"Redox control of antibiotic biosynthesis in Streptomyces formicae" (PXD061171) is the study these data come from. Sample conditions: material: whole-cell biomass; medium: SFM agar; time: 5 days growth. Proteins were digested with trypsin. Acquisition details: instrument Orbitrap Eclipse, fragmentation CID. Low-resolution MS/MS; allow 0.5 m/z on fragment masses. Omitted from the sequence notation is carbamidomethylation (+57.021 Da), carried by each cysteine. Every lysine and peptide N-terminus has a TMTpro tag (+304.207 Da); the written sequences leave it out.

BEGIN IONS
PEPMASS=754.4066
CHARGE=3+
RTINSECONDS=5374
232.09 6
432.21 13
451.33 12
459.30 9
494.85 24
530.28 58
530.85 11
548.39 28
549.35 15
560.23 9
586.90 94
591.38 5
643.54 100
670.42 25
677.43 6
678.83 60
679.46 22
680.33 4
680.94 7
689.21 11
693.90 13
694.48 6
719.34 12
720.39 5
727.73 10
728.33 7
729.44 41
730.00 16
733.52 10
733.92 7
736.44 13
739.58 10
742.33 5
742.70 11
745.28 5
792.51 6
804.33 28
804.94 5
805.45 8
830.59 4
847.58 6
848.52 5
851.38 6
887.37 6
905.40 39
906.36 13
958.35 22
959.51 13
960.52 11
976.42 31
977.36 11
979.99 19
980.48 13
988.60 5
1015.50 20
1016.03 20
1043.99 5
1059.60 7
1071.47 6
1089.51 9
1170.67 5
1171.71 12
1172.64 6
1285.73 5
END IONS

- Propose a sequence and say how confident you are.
  ASLGAAAAAALLATDEQEAGR (confidence 0.99)

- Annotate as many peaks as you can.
  y2 232.09, y4 432.21, b8 2+ 459.30, b9 2+ 494.85, b10 2+ 530.28, a3 548.39, y5 560.23, b11 2+ 586.90, b12 2+ 643.54, b13 2+ 678.83, y6 689.21, b14 2+ 729.44, y7 804.33, b16 2+ 851.38, y8-H2O 887.37, y8 905.40, y8 iso1 906.36, y9-H2O 958.35, y9-H2O iso1 959.51, y9 976.42, y9 iso1 977.36, b18 2+ 979.99, b9 988.60, b19 2+ 1015.50, b20 2+ 1043.99, b10 1059.60, y10-H2O 1071.47, y10 1089.51, b12 1285.73

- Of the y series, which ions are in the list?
  y2, y4, y5, y6, y7, y8, y9 and y10.